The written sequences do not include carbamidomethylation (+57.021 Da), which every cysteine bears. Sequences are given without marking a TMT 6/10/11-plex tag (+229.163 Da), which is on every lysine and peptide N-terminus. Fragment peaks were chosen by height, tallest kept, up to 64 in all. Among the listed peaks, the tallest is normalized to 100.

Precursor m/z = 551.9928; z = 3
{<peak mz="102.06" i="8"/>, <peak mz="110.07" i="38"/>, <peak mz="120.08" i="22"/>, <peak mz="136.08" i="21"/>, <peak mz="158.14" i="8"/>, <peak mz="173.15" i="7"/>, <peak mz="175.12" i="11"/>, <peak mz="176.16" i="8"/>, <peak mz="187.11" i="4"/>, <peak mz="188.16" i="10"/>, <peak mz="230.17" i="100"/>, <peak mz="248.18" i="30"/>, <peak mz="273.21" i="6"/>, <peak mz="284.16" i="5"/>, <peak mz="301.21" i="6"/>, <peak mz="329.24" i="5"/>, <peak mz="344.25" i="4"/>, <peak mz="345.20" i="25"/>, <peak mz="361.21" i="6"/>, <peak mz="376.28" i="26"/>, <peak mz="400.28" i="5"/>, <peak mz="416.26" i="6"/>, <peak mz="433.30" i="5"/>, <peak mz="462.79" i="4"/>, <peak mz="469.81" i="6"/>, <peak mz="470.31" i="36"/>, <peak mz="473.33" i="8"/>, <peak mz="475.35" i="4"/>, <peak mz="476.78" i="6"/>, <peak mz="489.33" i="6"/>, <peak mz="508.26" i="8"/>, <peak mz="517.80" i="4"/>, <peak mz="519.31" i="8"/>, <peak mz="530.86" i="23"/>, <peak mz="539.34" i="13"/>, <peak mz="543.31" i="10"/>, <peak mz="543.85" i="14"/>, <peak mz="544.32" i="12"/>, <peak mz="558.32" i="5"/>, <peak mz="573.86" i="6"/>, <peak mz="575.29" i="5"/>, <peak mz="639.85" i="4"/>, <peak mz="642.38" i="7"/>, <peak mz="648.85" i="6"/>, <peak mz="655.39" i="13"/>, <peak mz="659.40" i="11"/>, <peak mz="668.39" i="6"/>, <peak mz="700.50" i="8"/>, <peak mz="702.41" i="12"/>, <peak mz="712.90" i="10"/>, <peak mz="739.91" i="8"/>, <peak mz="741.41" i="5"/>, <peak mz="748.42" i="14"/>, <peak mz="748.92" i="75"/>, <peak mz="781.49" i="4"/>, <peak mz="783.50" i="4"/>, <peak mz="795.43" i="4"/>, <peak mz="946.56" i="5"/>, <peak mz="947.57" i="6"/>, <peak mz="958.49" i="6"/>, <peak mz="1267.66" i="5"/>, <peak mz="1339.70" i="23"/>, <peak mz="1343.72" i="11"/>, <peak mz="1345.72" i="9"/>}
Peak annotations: 376.28 y1 +K, 539.34 y2 +Y, 702.41 y3 +Y, 573.86 y5^2 +SK, 655.39 y6^2 +Y, 345.20 b1 +D, 508.26 b2 +Y, 476.78 b4^2 +SK, 558.32 b5^2 +Y, 639.85 b6^2 +Y, 136.08 imm(Y), 230.17 intact tag
Peptide candidates:
1. DYSKYYK | 98%
Modified residues: only the fixed ones
Elemental formula: C70[13C]12H123N12[15N]3O20
Calculated mass: 1652.9382 Da
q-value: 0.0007
Observed mass: 1652.957 Da
Order not shown by the fragments: S3-K4

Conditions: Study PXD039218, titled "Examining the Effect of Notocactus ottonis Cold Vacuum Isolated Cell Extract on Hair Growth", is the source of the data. Skin proteins extracted, FASP trypsin digestion, TMT 10-plex labelling, basic pH reversed-phase stage-tip fractionation into 12 fractions, LC-MS/MS on Q Exactive. Sample details: organism: Mus musculus; material: skin; treatment: vehicle (propylene glycol, ethanol, water); time: 1 week; fraction: 4. The digestion used trypsin. Spectra were recorded on Q Exactive using HCD fragmentation.